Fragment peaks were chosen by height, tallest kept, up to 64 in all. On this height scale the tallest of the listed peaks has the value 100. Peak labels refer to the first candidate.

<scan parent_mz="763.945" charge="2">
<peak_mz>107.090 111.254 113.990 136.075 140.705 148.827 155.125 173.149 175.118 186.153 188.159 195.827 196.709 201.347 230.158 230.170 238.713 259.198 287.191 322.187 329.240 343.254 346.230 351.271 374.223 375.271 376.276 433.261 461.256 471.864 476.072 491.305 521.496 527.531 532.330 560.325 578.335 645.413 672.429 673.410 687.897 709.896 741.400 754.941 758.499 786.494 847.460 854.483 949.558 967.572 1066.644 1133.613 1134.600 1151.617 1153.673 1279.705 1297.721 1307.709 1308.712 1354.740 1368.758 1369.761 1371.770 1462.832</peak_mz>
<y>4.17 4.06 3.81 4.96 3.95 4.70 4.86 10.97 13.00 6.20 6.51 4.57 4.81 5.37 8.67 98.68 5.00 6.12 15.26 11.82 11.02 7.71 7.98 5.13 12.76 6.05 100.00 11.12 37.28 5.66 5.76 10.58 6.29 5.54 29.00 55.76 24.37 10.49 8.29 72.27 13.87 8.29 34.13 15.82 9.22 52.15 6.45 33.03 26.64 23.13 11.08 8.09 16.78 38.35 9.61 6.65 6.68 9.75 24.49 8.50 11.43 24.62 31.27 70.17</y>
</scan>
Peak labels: 136.075 = immonium Y, 230.170 = tag ion, 259.198 = a1, 287.191 = b1, 346.230 = a2, 374.223 = b2, 376.276 = y1, 433.261 = a3, 461.256 = b3, 491.305 = y2, 532.330 = a4, 560.325 = b4, 578.335 = y3, 645.413 = a5, 673.410 = b5, 741.400 = y4, 754.941 = parent-H2O^2, 758.499 = a6, 786.494 = b6, 854.483 = y5, 949.558 = b7, 967.572 = y6, 1066.644 = y7, 1133.613 = b9-H2O, 1151.617 = b9, 1153.673 = y8
Proposed sequence: [TMT6plex]-GSSVLLYSDK[TMT6plex], 99%
Molecular formula: C63[13C]8H117N13[15N]2O21
Matched intensity: 65%
Cleavages seen: 9 of 9
Protein's organism: Canis lupus
Stretches of unproven order: none

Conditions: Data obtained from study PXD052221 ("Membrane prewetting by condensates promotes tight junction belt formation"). The sample is from Canis lupus familiaris. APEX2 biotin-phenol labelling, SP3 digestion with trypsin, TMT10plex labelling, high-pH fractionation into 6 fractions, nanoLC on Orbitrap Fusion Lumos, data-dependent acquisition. Conditions of this sample: strain: MDCK-II. The peptides result from digestion with trypsin. Run on Orbitrap Fusion Lumos.